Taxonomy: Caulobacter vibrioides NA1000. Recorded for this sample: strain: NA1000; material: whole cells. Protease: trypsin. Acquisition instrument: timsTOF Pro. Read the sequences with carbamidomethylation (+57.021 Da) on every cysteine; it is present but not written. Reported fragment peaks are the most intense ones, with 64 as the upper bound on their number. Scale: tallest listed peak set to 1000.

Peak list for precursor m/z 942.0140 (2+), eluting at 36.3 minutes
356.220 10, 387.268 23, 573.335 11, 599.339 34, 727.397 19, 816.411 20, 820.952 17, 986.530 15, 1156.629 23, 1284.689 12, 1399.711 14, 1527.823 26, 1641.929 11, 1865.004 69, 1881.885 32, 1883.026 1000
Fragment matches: y3+ = 387.268, y5+ = 573.335, y7+ = 816.411, y9+ = 986.530, y11+ = 1156.629, y12+ = 1284.689, y13+ = 1399.711, y14+ = 1527.823, y15++ = 820.952, b3+ = 356.220, b5+ = 599.339, b6+ = 727.397, precursor+ = 1883.026
ID: LEIKDQGIGINEADLVR
Reliability: 99%
Not ruled out: none
Calculated monoisotopic mass: 1882.0160 Da
Bonds covered: 9 of 16
Species: Caulobacter vibrioides
Measured neutral mass: 1882.013 Da